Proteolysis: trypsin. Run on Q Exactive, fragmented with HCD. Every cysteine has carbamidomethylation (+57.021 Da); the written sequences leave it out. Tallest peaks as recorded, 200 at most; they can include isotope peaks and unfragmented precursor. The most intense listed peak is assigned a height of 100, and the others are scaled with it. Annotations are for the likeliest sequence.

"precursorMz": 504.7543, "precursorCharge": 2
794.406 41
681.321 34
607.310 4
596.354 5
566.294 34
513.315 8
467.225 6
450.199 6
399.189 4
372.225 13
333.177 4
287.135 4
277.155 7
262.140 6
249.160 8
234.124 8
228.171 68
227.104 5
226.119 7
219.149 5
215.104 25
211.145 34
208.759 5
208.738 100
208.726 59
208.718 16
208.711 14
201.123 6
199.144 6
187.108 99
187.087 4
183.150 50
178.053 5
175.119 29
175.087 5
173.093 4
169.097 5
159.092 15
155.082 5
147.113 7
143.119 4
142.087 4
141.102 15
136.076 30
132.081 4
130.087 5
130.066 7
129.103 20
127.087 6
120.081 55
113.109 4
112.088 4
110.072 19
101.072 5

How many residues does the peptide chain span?
Number of residues: 8.

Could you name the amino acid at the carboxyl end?
Residue: arginine (R).

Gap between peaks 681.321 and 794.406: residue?
That is a gap of 113.085, so it matches leucine or isoleucine (L/I) (residue mass 113.084).

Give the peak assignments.
175.119 = y1 | 467.225 = y3 | 566.294 = y4 | 681.321 = y5 | 794.406 = y6 | 215.104 = b2 | 287.135 = y2-NH3 | 450.199 = y3-NH3 | 187.108 = a2 | 112.088 = imm. R-NH3 | 136.076 = imm. Y

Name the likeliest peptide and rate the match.
1. DVLDVYER (confidence 0.99)